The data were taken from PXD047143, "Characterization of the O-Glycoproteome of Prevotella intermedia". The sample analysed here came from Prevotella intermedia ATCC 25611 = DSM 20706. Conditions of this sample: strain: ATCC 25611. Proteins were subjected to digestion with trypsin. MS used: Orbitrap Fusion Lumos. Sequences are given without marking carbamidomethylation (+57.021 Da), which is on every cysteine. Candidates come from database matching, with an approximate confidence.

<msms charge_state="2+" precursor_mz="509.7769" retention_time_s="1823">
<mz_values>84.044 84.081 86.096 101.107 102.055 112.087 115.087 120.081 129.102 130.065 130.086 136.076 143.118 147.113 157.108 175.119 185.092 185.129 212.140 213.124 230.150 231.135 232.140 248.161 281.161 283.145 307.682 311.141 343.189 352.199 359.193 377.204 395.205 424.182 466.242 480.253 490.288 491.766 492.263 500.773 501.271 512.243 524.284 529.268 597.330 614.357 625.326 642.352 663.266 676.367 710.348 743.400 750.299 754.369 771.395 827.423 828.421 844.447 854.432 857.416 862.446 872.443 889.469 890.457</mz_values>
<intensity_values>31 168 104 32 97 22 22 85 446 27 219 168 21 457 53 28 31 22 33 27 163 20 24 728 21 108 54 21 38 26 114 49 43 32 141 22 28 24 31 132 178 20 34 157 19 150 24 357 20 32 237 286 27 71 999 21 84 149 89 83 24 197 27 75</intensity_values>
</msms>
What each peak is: y1 +K = 147.11, y2 +T = 248.16, y3 +E = 377.20, y4 +L = 490.29, y5 +W = 676.37, y6 +W = 862.45, b2 +RW = 343.19, b3 +W = 529.27, b4 +L = 642.35, b5 +E = 771.40, b6 +T = 872.44, y1-H2O = 129.10, y1-NH3 = 130.09, y2-H2O = 230.15, y2-NH3 = 231.14, y3-H2O = 359.19, b3-NH3 = 512.24, b4-NH3 = 625.33, b5-NH3 = 754.37, b6-H2O = 854.43, a4 = 614.36, a5 = 743.40, a6 = 844.45, prec-H2O++ = 500.77, immonium E-H2O = 84.04, immonium K-NH3 = 84.08, immonium L/I = 86.10, immonium K = 101.11, immonium E = 102.06, immonium R-NH3 = 112.09
Match: RWWLETK (confidence 0.99)
Modified residues: none; Formula: C49H71N13O11; Precursor mass error: -0.3 ppm; Bonds covered: 6 of 6; Order not fixed by the main ion series: none